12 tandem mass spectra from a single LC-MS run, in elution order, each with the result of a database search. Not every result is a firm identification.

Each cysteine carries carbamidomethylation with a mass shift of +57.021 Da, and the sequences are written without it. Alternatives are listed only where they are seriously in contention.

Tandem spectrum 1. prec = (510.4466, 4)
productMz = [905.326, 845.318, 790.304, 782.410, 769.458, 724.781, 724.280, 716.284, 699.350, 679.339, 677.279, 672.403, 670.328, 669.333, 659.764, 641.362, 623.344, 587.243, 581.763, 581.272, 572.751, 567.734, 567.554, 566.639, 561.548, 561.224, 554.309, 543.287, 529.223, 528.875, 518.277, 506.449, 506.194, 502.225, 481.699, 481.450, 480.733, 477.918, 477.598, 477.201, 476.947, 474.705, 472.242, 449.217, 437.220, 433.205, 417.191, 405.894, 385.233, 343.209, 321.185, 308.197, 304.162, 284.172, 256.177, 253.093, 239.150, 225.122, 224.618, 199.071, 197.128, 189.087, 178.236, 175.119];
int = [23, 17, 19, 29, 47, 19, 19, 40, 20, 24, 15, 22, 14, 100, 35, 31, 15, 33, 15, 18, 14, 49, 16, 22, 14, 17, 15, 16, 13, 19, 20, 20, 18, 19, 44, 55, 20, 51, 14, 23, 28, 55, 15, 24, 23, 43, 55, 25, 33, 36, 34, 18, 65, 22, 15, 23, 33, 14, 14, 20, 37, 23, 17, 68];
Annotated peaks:
175.119  y(1)+
225.122  b(2)-NH3+
304.162  y(2)+
417.191  y(6)++
433.205  y(3)+
474.705  y(7)++
506.194  prec-NH3++++
506.449  prec-NH3++++ iso1
567.734  y(9)++
659.764  y(11)-H3PO4++
677.279  y(5)+
724.280  y(12)-H3PO4++
724.781  y(12)-H3PO4++ iso1
Best candidate: QLDHES[Phospho]DDADREDEER
Estimated confidence: 99%

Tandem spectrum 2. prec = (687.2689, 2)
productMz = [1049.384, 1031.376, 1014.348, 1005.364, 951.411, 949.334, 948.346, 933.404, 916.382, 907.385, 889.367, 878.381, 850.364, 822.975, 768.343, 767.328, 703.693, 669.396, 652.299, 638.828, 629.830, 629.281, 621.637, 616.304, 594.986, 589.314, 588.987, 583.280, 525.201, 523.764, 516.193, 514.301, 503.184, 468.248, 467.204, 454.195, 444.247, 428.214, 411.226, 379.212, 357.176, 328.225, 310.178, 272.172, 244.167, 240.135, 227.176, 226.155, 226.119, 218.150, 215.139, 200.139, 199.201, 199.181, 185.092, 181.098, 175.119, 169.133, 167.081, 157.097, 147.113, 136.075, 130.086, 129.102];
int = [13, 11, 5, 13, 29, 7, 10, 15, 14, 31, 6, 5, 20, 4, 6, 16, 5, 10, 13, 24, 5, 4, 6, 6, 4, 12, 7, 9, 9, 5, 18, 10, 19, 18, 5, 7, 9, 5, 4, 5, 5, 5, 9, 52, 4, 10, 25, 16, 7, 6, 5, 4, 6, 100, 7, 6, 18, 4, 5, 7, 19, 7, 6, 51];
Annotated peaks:
129.102  y(1)-H2O+
130.086  y(1)-NH3+
136.075  Y immonium
147.113  y(1)+
199.181  a(2)+
227.176  b(2)+
310.178  y(2)+
328.225  b(3)+
411.226  y(3)+
468.248  y(4)+
525.201  y(9)-H3PO4++
583.280  y(5)+
652.299  y(6)-H3PO4+
767.328  y(7)-H3PO4+
948.346  y(8)-H3PO4+
1049.384  y(9)-H3PO4+
Best candidate: LITT[Phospho]DS[Phospho]DGTYK
Estimated confidence: 95%

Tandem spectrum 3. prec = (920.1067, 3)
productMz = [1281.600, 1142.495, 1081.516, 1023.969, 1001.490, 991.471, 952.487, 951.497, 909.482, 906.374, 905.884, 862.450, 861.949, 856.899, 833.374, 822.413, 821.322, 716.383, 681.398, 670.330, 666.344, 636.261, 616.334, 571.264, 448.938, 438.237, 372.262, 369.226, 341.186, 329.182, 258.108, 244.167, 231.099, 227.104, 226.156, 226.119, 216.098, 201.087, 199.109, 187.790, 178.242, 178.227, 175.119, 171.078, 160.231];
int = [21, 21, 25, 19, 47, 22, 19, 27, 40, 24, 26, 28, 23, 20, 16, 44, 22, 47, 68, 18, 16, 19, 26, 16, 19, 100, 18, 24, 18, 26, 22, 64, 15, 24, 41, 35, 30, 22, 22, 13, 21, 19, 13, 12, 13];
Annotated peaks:
216.098  b(3)+
226.156  y(2)-H2O+
244.167  y(2)+
329.182  b(4)+
372.262  y(3)+
438.237  internal PPDK
666.344  b(7)+
681.398  y(6)+
856.899  b(16)++
909.482  y(8)+
Best candidate: SGAILHSS[Phospho]PESTSHQLHPMPPDKPK
Estimated confidence: 30%
Other contenders: SGAILHSSPESTS[Phospho]HQLHPMPPDKPK (prob. 20%); SGAILHS[Phospho]SPESTSHQLHPMPPDKPK (prob. 15%); SGAILHSSPES[Phospho]TSHQLHPMPPDKPK (prob. 15%)

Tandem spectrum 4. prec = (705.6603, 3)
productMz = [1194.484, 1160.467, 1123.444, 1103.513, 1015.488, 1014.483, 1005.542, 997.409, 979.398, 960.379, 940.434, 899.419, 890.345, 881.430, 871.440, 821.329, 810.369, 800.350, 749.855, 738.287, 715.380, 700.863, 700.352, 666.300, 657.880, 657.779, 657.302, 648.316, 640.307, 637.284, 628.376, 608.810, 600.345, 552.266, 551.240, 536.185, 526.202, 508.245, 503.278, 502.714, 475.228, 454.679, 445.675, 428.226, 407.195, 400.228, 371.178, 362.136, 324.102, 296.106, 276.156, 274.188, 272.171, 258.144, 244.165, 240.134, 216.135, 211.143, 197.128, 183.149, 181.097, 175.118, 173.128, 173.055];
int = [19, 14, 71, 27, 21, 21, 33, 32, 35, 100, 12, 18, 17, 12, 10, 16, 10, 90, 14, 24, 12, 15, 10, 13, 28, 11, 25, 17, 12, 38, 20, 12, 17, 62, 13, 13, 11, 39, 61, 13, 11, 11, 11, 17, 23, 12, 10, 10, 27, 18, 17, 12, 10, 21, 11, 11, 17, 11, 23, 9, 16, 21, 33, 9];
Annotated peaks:
175.118  y(1)+
400.228  y(3)+
600.345  y(5)+
700.352  y(13)-H3PO4++
715.380  y(6)+
1014.483  y(9)-H3PO4+
1015.488  y(9)-H3PO4+ iso1
Best candidate: ASSSADVGISKS[Phospho]TEDLSPQR
Estimated confidence: 45%
Other contenders: ASSSADVGISKST[Phospho]EDLSPQR (prob. 35%); ASSSADVGIS[Phospho]KSTEDLSPQR (prob. 5%)

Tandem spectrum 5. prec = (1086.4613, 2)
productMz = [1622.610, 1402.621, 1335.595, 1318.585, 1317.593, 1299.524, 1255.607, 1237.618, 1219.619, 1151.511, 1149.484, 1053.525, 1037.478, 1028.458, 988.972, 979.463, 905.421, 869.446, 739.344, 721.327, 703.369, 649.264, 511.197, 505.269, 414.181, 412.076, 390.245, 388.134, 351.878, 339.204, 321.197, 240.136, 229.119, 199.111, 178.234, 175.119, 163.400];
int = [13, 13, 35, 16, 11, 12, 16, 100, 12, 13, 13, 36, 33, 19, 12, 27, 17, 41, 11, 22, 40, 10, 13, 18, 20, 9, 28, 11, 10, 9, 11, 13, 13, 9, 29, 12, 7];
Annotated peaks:
175.119  y(1)+
390.245  y(3)+
505.269  y(4)+
703.369  y(6)+
739.344  b(8)-H3PO4+
869.446  y(8)-H3PO4+
1037.478  prec-H3PO4++
1053.525  y(10)-H3PO4+
1151.511  y(10)+
1237.618  y(12)-H3PO4+
1317.593  y(12)-H2O+
1318.585  y(12)-NH3+
1335.595  y(12)+
Best candidate: MGPSSS[Phospho]PIPSPSPS[Phospho]PTDSKR
Estimated confidence: 30%
Other contenders: MGPSS[Phospho]SPIPSPSPS[Phospho]PTDSKR (prob. 30%); MGPS[Phospho]SSPIPSPSPS[Phospho]PTDSKR (prob. 25%)

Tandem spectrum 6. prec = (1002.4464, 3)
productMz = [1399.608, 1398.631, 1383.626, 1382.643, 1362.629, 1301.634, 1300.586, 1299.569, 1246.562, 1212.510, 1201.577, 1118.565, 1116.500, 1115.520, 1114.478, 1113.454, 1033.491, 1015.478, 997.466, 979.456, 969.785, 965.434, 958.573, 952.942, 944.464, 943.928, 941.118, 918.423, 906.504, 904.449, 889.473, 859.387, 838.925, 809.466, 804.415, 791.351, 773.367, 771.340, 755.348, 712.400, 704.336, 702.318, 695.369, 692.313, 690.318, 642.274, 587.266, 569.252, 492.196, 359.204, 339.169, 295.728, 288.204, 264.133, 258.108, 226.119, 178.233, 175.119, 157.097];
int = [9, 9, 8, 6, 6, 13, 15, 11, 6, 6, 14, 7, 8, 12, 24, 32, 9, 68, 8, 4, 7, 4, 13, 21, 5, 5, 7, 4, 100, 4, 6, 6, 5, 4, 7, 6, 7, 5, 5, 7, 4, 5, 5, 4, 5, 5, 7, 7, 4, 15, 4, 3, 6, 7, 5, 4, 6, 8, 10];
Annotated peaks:
157.097  a(2)+
175.119  y(1)+
258.108  internal AAD
264.133  b(3)-H2O+
288.204  y(2)+
339.169  b(4)+
695.369  y(6)-NH3+
712.400  y(6)+
791.351  b(17)-H3PO4++
804.415  y(15)++
809.466  y(7)+
838.925  y(16)-H3PO4++
889.473  y(8)-NH3+
906.504  y(8)+
943.928  b(20)-H3PO4++
969.785  prec-H3PO4+++
Best candidate: SPPGHGAADSCPPS[Phospho]PPSAHPDPPPPTELR
Estimated confidence: 65%
Other contenders: S[Phospho]PPGHGAADSCPPSPPSAHPDPPPPTELR (prob. 15%)

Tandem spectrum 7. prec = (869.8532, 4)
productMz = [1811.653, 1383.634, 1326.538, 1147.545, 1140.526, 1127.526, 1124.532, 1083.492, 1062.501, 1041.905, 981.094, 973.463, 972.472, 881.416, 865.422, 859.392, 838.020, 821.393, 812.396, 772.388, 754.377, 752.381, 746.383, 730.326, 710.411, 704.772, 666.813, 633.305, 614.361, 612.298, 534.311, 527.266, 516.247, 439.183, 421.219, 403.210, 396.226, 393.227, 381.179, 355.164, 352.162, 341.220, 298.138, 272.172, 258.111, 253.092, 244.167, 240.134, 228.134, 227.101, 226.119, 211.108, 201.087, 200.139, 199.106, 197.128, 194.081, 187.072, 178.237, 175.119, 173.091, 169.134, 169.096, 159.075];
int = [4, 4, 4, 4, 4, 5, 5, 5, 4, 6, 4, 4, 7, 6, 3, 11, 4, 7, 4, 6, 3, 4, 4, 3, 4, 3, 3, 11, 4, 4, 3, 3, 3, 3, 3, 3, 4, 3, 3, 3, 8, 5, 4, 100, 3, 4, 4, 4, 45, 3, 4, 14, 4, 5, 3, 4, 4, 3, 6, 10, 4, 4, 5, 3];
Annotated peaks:
169.134  internal PV-CO
175.119  y(1)+
197.128  internal PV
199.106  internal PE-CO
200.139  a(2)+
211.108  b(2)-NH3+
227.101  internal PE
228.134  b(2)+
253.092  internal HD
272.172  y(2)+
341.220  b(3)+
352.162  internal VHD
439.183  internal PDPE
752.381  y(6)+
881.416  y(7)+
Best candidate: VQIPVS[Phospho]HPDPEPVS[Phospho]DNEDDSYDEEVHDPR
Estimated confidence: 20%
Other contenders: VQIPVS[Phospho]HPDPEPVSDNEDDS[Phospho]YDEEVHDPR (prob. 15%); VQIPVSHPDPEPVS[Phospho]DNEDDS[Phospho]YDEEVHDPR (prob. 10%); VQIPVSHPDPEPVS[Phospho]DNEDDSY[Phospho]DEEVHDPR (prob. 5%)

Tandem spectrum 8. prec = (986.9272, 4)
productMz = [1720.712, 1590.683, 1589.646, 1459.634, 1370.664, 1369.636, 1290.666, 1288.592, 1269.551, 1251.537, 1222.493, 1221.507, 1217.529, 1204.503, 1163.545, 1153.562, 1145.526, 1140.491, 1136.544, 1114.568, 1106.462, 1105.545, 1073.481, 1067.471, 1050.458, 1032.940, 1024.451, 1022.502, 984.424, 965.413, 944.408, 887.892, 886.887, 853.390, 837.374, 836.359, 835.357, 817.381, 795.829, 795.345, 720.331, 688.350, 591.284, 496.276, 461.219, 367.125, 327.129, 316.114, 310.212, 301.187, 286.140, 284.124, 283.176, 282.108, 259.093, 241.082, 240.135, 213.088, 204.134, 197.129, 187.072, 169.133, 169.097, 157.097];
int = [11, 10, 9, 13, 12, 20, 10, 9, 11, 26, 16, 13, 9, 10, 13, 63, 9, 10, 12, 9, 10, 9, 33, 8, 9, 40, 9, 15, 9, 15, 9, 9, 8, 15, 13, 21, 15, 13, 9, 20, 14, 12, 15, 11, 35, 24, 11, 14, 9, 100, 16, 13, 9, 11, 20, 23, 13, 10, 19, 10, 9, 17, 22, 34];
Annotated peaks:
157.097  b(2)+
204.134  y(2)+
240.135  internal APA
283.176  y(3)-H2O+
286.140  b(3)+
301.187  y(3)+
316.114  internal EEG
461.219  y(4)+
688.350  y(6)+
817.381  y(7)+
837.374  b(10)-H2O+
984.424  y(17)-NH3++
1153.562  y(11)-H3PO4+
1251.537  y(11)+
1369.636  y(13)-H3PO4+
Best candidate: GVEEGSAPAGCGFRPASSENEEMKTDPGS[Phospho]IENLCPGK
Estimated confidence: 90%

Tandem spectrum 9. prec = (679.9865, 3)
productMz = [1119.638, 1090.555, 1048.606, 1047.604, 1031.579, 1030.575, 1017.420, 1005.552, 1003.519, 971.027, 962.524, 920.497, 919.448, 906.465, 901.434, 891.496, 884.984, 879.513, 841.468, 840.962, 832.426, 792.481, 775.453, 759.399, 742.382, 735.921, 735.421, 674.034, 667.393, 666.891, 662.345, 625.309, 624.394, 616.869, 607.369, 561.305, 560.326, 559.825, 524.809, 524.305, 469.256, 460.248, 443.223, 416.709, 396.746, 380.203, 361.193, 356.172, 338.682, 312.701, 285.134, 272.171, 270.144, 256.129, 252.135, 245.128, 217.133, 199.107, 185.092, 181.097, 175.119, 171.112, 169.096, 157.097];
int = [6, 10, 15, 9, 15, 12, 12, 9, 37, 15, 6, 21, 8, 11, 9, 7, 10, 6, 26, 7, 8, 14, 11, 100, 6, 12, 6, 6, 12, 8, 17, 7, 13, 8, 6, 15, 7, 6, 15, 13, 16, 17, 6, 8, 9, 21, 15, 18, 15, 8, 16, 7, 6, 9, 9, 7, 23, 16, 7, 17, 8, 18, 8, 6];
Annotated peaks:
175.119  y(1)+
245.128  y(2)-NH3+
285.134  b(2)+
356.172  b(3)+
380.203  y(7)++
443.223  y(4)-NH3+
460.248  y(4)+
469.256  b(4)+
625.309  b(6)-H3PO4+
662.345  y(6)+
759.399  y(7)+
906.465  y(8)+
1003.519  y(9)+
1017.420  b(9)-H2O+
1090.555  y(10)+
Best candidate: FHALSS[Phospho]PQSPFPTTPTSR
Estimated confidence: 75%
Other contenders: FHALS[Phospho]SPQSPFPTTPTSR (prob. 20%)

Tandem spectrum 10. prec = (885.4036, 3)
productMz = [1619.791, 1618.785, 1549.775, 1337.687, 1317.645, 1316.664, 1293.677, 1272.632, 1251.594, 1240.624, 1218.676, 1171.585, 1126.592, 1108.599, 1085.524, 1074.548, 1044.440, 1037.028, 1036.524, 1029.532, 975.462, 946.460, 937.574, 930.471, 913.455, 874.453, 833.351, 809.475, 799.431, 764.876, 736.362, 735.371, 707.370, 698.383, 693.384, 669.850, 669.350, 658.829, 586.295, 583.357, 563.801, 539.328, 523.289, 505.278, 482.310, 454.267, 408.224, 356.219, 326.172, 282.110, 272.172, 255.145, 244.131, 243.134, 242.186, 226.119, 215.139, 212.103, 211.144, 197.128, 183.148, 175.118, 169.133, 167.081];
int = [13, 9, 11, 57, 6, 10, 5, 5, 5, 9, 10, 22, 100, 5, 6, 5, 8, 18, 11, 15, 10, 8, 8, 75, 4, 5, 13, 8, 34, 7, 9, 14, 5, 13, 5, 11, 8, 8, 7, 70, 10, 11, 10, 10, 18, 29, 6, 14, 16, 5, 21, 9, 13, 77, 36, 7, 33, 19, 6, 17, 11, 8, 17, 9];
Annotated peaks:
175.118  y(1)+
215.139  a(2)+
243.134  b(2)+
356.219  b(3)+
586.295  y(11)++
913.455  b(9)+
975.462  y(9)+
1171.585  y(11)+
1272.632  y(12)+
Best candidate: ELLNSLGGESSGGT[Phospho]TPVGSFHTEAAR
Estimated confidence: 25%
Other contenders: ELLNS[Phospho]LGGESSGGTTPVGSFHTEAAR (prob. 25%); ELLNSLGGESS[Phospho]GGTTPVGSFHTEAAR (prob. 15%); ELLNSLGGES[Phospho]SGGTTPVGSFHTEAAR (prob. 15%)

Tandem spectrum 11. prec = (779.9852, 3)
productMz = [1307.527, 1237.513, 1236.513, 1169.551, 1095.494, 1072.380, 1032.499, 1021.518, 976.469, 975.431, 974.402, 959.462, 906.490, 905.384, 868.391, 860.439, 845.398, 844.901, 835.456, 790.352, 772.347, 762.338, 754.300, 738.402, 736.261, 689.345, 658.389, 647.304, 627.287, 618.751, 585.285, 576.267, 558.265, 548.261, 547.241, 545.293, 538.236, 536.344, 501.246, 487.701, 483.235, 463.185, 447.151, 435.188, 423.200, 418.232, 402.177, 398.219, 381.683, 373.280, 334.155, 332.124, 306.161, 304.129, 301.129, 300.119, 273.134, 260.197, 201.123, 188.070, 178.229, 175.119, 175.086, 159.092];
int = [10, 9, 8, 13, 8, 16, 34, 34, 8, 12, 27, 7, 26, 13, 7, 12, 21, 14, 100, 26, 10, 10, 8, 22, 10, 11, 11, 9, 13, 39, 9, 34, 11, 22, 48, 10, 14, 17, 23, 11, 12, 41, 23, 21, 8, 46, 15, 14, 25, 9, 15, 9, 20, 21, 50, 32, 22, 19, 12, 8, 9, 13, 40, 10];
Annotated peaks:
260.197  y(2)+
273.134  a(2)+
300.119  internal PSD
301.129  b(2)+
373.280  y(3)+
402.177  b(3)+
418.232  y(7)++
463.185  internal PSDY
483.235  b(4)-H2O+
501.246  b(4)+
536.344  y(4)+
558.265  b(5)+
576.267  internal PSDYI
627.287  b(6)-H3PO4+
689.345  internal PSDYII
738.402  y(6)+
790.352  b(7)-H3PO4+
835.456  y(7)+
905.384  b(8)-H3PO4+
906.490  y(8)+
1021.518  y(9)+
1072.380  b(9)-H3PO4+
Best candidate: HYTVGS[Phospho]YDS[Phospho]FDAPSDYIIK
Estimated confidence: 98%

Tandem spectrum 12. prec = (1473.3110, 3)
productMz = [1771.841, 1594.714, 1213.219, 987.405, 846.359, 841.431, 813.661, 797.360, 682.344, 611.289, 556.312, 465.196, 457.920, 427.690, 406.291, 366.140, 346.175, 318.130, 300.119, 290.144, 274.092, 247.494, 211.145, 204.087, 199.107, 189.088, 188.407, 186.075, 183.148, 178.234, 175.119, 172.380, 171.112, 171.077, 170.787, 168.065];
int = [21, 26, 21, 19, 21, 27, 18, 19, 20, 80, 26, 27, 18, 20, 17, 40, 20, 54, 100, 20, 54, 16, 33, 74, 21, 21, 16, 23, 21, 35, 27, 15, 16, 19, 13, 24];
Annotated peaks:
171.077  b(2)-H2O+
175.119  y(1)+
189.088  b(2)+
290.144  y(2)+
300.119  b(3)-H2O+
318.130  b(3)+
465.196  b(4)+
611.289  y(5)+
797.360  y(14)-H3PO4++
846.359  y(14)++
Best candidate: TSEFPT[Phospho]PLFSGPLEPVACGSVISEGSPLTEQEESS[Phospho]PSHDR
Estimated confidence: 20%
Other contenders: TSEFPTPLFS[Phospho]GPLEPVACGSVISEGSPLTEQEESS[Phospho]PSHDR (prob. 10%); TSEFPTPLFSGPLEPVACGSVISEGS[Phospho]PLTEQEESS[Phospho]PSHDR (prob. 10%)

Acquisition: Biological source: Mus musculus. Sample conditions: strain: C57; material: sensorimotor cortex homogenate; treatment: alpha-synuclein preformed fibrils; time: 3 months post-injection; extract: phosphopeptide enrichment (PolyMAC). Proteins were subjected to digestion with trypsin. The peptide ions were fragmented by HCD; the mass spectrometer was Orbitrap Fusion Lumos.